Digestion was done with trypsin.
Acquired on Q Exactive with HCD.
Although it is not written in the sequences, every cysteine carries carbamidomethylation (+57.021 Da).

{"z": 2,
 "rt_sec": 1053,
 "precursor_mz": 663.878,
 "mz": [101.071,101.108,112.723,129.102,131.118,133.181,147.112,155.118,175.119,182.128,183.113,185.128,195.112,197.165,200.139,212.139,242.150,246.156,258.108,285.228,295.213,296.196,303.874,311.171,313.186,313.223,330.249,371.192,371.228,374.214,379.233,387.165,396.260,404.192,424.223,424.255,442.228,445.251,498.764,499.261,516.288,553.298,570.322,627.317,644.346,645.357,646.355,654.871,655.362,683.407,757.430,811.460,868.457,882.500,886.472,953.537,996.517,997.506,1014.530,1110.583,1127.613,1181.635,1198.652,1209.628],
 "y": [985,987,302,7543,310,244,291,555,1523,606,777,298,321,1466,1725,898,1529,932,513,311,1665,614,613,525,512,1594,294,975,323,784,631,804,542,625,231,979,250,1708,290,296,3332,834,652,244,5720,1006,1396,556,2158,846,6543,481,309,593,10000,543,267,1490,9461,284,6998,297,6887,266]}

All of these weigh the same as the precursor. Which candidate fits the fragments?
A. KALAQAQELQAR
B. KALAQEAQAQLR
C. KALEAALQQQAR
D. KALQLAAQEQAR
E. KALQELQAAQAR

Option: E; peptide: KALQELQAAQAR. Ion matches (b and y): 9 for A, 6 for B, 9 for C, 10 for D and 18 for E.

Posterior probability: 0.99
Matched peaks: 175.119: y1, 246.156: y2, 374.214: y3, 445.251: y4, 516.288: y5, 644.346: y6, 757.430: y7, 886.472: y8, 1014.530: y9, 1127.613: y10, 1198.652: y11, 200.139: b2, 313.223: b3, 570.322: b5, 683.407: b6, 811.460: b7, 882.500: b8, 953.537: b9, 499.261: y5-17, 627.317: y6-17, 868.457: y8-18, 996.517: y9-18, 997.506: y9-17, 498.764: y9-18^2, 1110.583: y10-17, 1181.635: y11-17, 182.128: b2-18, 183.113: b2-17, 295.213: b3-18, 296.196: b3-17, 424.255: b4-17, 553.298: b5-17, 101.108: a1, 285.228: a3, 654.871: parent-18^2, 655.362: parent-17^2, 185.128: internal-AL, 242.150: internal-LQ, 258.108: internal-QE, 313.186: internal-ALQ, 371.192: internal-LQE, 442.228: internal-ALQE, 101.071: imm Q